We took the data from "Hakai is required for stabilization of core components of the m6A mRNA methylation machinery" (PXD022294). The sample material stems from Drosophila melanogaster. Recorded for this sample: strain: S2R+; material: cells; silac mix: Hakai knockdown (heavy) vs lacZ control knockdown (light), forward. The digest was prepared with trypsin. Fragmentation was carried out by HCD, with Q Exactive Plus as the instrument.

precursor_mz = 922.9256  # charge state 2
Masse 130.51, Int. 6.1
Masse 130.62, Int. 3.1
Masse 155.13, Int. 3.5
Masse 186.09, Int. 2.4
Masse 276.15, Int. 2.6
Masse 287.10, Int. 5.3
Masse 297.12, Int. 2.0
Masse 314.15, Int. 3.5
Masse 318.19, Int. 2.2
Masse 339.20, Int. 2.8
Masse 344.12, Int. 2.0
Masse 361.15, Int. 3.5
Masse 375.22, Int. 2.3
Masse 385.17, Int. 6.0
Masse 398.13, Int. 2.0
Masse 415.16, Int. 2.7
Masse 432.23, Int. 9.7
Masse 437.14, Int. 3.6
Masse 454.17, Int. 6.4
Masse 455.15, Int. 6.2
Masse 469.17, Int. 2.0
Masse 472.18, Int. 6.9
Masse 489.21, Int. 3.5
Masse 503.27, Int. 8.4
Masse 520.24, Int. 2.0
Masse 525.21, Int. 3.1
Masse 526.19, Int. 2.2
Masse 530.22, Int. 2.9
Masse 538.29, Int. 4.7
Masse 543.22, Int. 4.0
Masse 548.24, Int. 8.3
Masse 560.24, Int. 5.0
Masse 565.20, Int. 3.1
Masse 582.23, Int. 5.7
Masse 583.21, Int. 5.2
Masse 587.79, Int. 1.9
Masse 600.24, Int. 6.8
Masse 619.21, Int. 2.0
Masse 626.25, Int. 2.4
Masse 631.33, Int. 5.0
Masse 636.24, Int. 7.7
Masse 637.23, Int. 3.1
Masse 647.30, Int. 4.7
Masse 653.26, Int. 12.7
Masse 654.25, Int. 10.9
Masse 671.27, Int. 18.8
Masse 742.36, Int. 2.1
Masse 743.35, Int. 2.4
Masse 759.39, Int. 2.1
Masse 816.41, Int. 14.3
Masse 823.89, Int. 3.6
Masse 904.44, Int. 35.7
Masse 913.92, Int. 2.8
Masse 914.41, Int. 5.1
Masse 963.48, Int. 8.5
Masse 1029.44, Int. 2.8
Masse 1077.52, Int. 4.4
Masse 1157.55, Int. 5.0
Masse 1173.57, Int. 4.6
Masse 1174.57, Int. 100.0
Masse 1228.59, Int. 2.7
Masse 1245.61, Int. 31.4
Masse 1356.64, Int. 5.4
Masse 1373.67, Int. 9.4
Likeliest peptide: GGGDGQQAPNFGQQAGGYK[Label:13C(6)15N(2)]
Confidence in the match: 99%
Alternatives: n/a
Intensity explained: 69%; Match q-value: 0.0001; Organism: Drosophila melanogaster; Residues whose order the peaks leave open: G1-D4
Identified fragments: 1174.57 = y11; 1245.61 = y12; 671.27 = b8; 816.41 = y8; 653.26 = b8-H2O; 654.25 = b8-NH3; 432.23 = y4; 1373.67 = y13; 963.48 = y9; 503.27 = y5; 472.18 = b6; 600.24 = b7; 454.17 = b6-H2O; 455.15 = b6-NH3; 582.23 = b7-H2O; 1356.64 = y13-NH3; 287.10 = b4; 583.21 = b7-NH3; 914.41 = precursor-NH3++; 631.33 = y6; 1157.55 = y11-NH3; 1077.52 = y10; 314.15 = int(GQQ); 155.13 = y1; 913.92 = precursor-H2O++; 1029.44 = b11; 1228.59 = y12-NH3; 186.09 = int(GQ); 318.19 = y2; 759.39 = y7; 742.36 = y7-NH3; 344.12 = b5; 587.79 = y11++